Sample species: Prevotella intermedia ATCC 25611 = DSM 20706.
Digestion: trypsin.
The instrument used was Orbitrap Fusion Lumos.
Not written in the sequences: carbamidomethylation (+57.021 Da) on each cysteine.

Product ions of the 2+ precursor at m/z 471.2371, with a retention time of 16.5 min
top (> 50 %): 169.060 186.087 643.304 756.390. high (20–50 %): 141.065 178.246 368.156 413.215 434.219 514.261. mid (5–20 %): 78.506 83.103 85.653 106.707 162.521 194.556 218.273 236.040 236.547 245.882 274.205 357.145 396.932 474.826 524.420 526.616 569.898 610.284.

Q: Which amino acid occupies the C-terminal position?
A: Residue: lysine (K).

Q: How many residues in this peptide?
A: A total of 8 residues.

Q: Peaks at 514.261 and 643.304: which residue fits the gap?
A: The step is 129.043; glutamate (E) has residue mass 129.043 and matches it.

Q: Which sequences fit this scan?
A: GQLETHEK
Probability: 99%

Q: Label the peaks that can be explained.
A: 186.087 [b2], 756.390 [y6], 643.304 [y5], 169.060 [b2-NH3], 413.215 [y3], 514.261 [y4], 368.156 [internal ETH]

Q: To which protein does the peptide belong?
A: Lipocalin-like domain-containing protein (CTM50_11430, A0A246ESX7), residues 70 to 77; number of other genes with the same peptide: 3.

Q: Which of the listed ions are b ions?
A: b2.

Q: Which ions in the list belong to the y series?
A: y3, y4, y5 and y6.